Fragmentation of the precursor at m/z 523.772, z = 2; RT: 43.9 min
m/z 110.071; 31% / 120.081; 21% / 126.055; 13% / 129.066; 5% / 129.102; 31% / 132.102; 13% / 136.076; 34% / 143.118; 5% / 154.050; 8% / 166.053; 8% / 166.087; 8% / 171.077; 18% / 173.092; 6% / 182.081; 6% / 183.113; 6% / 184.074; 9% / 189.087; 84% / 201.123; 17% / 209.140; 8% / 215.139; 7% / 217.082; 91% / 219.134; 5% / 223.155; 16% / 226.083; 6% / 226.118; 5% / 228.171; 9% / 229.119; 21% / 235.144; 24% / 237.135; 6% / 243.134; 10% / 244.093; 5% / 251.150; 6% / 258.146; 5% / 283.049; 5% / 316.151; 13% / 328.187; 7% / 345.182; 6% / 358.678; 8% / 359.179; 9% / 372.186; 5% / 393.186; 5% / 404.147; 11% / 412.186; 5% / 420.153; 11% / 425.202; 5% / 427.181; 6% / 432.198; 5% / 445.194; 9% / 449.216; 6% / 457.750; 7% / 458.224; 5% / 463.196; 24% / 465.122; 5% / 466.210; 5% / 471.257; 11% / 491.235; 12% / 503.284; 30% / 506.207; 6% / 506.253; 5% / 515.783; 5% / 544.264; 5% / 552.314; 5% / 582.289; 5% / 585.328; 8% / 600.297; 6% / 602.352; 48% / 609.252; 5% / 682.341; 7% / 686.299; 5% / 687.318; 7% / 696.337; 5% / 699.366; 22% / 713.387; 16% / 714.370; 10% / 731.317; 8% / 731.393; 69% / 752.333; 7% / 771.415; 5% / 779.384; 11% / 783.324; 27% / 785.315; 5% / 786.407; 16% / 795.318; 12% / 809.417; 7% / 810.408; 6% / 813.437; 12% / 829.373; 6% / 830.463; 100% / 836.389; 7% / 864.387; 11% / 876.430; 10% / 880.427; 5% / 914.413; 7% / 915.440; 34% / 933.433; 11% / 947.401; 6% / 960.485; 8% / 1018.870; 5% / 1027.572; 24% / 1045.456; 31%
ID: SEVEVKNEI
How sure: high
Chemical formula: C44H75N11O18
Species: Homo sapiens
Neutral mass: 1045.529 Da
Order not shown by the fragments: S1-E2, K6-N7
Peak assignments: y1 (132.102), a2 (189.087), internal EV-CO (201.123), b2 (217.082), internal NE-H2O (226.083), internal VK (228.171), internal EV (229.119), y2-H2O (243.134), internal NE (244.093), b3 (316.151), internal VEV (328.187), internal KNE (372.186), b4-H2O (427.181), b4 (445.194), b8-H2O 2+ (449.216), b8 2+ (458.224), y8-H2O 2+ (471.257), y4 (503.284), b5 (544.264), y5-NH3 (585.328), y5 (602.352), y6-H2O (713.387), y6-NH3 (714.370), y6 (731.393), b7 (786.407), y7-NH3 (813.437), y7 (830.463), b8 (915.440)

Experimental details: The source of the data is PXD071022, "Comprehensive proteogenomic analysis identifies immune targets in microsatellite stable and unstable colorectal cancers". The material is from Homo sapiens. HLA class I immunopeptidomics of primary colorectal tumours was combined with matched RNA-seq. The aim was to find tumour-associated and aberrantly expressed tumour-specific antigens, and to test whether microsatellite-stable tumours are antigen poor compared with microsatellite-unstable ones. Each tumour gave one immunoprecipitation, injected twice. Recorded for this sample: material: primary tumor tissue (large intestine); clinical group: colorectal adenocarcinoma; extract: HLA class I peptides (W6/32 immunoprecipitation). No digest: the peptides were measured without adding a protease. Acquisition was done on Orbitrap Ascend.